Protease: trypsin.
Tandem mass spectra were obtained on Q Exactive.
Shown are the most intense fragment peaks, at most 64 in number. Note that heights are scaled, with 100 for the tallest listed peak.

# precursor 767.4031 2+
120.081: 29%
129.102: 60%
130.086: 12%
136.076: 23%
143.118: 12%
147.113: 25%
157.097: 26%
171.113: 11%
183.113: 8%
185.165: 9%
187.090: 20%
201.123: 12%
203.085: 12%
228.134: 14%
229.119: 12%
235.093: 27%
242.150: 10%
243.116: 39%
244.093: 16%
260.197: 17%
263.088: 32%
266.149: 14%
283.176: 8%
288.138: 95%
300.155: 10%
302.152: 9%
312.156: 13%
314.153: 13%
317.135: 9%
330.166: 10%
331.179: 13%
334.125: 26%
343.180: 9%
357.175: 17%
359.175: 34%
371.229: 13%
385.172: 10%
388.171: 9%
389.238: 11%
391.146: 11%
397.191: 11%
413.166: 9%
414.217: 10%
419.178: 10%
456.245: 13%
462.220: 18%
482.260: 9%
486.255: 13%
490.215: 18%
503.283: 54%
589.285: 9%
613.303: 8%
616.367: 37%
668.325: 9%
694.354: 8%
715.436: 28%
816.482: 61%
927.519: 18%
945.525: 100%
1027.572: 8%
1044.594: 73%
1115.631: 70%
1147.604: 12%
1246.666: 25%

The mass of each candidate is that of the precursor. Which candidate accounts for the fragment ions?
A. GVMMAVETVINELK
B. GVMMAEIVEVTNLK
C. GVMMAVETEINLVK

A - GVMMAVETVINELK. b and y ions with a match: 16 for A, 9 for B and 12 for C.

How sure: firm
Explained peaks: 147.113 -> y1, 260.197 -> y2, 389.238 -> y3, 503.283 -> y4, 616.367 -> y5, 715.436 -> y6, 816.482 -> y7, 945.525 -> y8, 1044.594 -> y9, 1115.631 -> y10, 1246.666 -> y11, 157.097 -> b2, 288.138 -> b3, 419.178 -> b4, 490.215 -> b5, 589.285 -> b6, 130.086 -> y1-NH3, 371.229 -> y3-H2O, 486.255 -> y4-NH3, 927.519 -> y8-H2O, 1027.572 -> y9-NH3, 129.102 -> a2, 462.220 -> a5, 143.118 -> internal-AV-CO, 171.113 -> internal-AV, 183.113 -> internal-TV-H2O, 201.123 -> internal-TV, 203.085 -> internal-MA, 228.134 -> internal-IN, 229.119 -> internal-VE, 235.093 -> internal-MM-CO, 244.093 -> internal-NE, 263.088 -> internal-MM, 300.155 -> internal-AVE, 302.152 -> internal-MAV, 312.156 -> internal-VET-H2O, 330.166 -> internal-VET, 334.125 -> internal-MMA, 357.175 -> internal-INE, 456.245 -> internal-VINE